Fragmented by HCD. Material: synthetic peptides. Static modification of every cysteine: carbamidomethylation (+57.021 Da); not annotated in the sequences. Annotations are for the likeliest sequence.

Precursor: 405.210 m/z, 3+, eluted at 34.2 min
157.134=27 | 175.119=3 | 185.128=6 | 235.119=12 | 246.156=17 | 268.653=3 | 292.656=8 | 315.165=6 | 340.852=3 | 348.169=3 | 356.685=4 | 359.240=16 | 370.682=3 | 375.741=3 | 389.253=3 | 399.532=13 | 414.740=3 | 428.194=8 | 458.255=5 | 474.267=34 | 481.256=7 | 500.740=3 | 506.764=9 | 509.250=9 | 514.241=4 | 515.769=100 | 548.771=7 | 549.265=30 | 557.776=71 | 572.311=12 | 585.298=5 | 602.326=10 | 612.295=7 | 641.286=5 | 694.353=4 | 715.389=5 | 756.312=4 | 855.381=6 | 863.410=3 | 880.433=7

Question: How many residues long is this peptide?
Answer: It contains 10 residues.

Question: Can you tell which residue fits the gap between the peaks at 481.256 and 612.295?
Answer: The separation is 131.039, consistent with methionine (M) at residue mass 131.040.

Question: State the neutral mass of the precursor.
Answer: It is 1212.608 Da, since (m/z − 1.00728) × 3 gives that value.

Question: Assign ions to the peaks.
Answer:
175.12	y1 +R
246.16	y2 +A
359.24	y3 +L
474.27	y4 +D
602.33	y5 +Q
880.43	y7 +FM
509.25	y8^2 +H
557.78	y9^2 +P
481.26	b4
612.30	b5 +M
370.68	b6^2 +Q
855.38	b7 +D
428.19	b7^2
585.30	y5-17
863.41	y7-17
500.74	y8-17^2
548.77	y9-18^2
549.27	y9-17^2
399.53	precursor-17^3
157.13	LA-28 internal
185.13	LA internal
235.12	PH internal
641.29	PHFMQ internal
756.31	PHFMQD internal

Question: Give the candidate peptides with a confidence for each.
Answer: VPHFMQDLAR, almost certain, 99%